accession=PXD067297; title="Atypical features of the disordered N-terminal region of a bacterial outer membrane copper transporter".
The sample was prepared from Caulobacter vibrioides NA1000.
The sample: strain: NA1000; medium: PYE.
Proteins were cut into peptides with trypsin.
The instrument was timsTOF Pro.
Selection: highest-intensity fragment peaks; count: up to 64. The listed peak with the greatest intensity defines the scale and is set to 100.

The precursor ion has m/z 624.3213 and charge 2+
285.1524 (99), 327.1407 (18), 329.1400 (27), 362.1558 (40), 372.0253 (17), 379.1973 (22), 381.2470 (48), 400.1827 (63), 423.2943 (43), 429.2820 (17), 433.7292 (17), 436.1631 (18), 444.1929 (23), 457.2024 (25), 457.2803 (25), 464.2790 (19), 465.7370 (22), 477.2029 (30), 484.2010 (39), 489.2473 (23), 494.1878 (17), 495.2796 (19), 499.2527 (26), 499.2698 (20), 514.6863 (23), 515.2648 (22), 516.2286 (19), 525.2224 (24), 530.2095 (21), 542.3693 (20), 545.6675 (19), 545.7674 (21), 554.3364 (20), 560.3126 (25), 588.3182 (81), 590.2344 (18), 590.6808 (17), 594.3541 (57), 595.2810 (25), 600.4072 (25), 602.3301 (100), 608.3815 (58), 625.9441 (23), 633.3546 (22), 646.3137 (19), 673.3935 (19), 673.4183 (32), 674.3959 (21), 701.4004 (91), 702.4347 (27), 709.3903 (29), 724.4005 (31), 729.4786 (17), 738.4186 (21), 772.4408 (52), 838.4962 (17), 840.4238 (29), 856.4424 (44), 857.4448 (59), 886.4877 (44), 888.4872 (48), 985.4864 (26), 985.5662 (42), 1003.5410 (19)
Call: IMFPLVANVDE
Conf.: firm, 99%
Modified residues: none
Formula: C57H90N12O17S
Monoisotopic mass: 1246.6268 Da
Protein match: phosphoenolpyruvate--protein phosphotransferase (ptsP, A0A0H3C823)
Neutral mass: 1246.628 Da
Specificity: one end was not made by the enzyme
Interpreted peaks:
y3: 362.1558
int PLVA: 381.2470
int ANVD: 400.1827
int FPLV: 457.2803
b4: 489.2473
y5-NH3: 530.2095
b5: 602.3301
y6: 646.3137
b6: 701.4004
b7: 772.4408
y8: 856.4424
b8: 886.4877
y9-H2O: 985.4864
b9: 985.5662